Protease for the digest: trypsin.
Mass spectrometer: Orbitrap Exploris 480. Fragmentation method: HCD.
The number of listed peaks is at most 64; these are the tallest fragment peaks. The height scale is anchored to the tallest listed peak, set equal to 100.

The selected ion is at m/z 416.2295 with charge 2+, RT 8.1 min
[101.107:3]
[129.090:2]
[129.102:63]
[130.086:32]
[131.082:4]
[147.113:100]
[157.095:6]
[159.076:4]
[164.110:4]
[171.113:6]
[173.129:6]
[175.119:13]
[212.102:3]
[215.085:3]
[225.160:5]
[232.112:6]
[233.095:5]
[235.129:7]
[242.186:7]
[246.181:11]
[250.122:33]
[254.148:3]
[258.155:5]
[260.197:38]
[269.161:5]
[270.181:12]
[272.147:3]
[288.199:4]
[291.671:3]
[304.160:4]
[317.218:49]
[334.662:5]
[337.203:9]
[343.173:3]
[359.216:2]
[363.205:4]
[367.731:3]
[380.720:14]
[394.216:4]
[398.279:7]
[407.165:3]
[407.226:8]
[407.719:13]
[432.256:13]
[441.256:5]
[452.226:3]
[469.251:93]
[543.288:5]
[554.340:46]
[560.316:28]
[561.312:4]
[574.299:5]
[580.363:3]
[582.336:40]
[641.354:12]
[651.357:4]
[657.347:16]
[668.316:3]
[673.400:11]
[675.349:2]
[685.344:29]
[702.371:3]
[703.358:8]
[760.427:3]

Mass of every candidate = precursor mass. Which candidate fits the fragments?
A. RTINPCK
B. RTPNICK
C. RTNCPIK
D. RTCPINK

The peptide is RTPNICK (B). b and y ions matched: 9 for A, 12 for B, 7 for C and 6 for D.

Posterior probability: 99%
Identified fragments: 101.107 = imm. K | 129.102 = y1-H2O | 130.086 = y1-NH3 | 147.113 = y1 | 212.102 = internal-PN | 232.112 = y2-H2O | 233.095 = y2-NH3 | 235.129 = b4^2 | 250.122 = y2 | 258.155 = b2 | 291.671 = b5^2 | 334.662 = b6-NH3^2 | 343.173 = b6^2 | 363.205 = y3 | 407.226 = prec-H2O^2 | 407.719 = prec-NH3^2 | 441.256 = a4 | 452.226 = b4-NH3 | 469.251 = b4 | 554.340 = a5 | 574.299 = y5 | 582.336 = b5 | 657.347 = a6 | 668.316 = b6-NH3 | 675.349 = y6 | 685.344 = b6